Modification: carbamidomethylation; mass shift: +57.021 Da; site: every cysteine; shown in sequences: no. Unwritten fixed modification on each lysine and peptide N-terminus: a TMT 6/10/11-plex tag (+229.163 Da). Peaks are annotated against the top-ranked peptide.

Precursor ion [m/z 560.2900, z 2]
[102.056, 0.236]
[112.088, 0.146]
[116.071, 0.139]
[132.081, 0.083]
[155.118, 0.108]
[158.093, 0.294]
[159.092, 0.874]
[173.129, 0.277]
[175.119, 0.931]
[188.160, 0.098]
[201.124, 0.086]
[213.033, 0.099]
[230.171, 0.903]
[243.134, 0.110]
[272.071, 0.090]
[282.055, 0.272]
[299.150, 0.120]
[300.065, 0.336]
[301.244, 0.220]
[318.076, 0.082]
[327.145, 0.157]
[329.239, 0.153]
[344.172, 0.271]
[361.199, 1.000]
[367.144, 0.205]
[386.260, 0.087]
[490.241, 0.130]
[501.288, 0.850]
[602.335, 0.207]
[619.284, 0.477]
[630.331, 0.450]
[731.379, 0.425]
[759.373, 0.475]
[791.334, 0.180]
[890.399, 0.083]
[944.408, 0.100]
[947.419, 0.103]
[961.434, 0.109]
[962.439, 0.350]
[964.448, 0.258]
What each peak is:
- 175.12: y1 +R
- 361.20: y2 +W
- 490.24: y3 +E
- 619.28: y4 +E
- 791.33: y6 +GD
- 329.24: b1 +V
- 386.26: b2 +G
- 501.29: b3 +D
- 630.33: b4 +E
- 759.37: b5 +E
- 158.09: y1-NH3
- 344.17: y2-NH3
- 301.24: a1
- 602.34: a4
- 731.38: a5
- 102.06: imm(E)
- 112.09: imm(R-NH3)
- 159.09: imm(W)
- 230.17: whole tag
Match: VGDEEWR
ID confidence: 99%
Close rivals: n/a
Modified residues: only the fixed ones
Theoretical neutral mass: 1118.5559 Da
Precursor mass error: +8.5 ppm
Protein: Titin (Ttn, A2ASS6)
Position in protein: 18943-18949
Organism: Mus musculus
Measured neutral mass: 1118.565 Da

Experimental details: This sample is of Mus musculus origin. Proteomics of mouse muscle with chronic mTORC1 stimulation through muscle-specific Tsc1 deletion, with or without PKB/Akt stimulation, compared with controls. The study tests how mTORC1 drives ubiquitin-proteasome system stimulation and muscle atrophy. Experimental condition: material: skeletal muscle. The protein sample was treated with trypsin for digestion. Instrument: Q Exactive HF.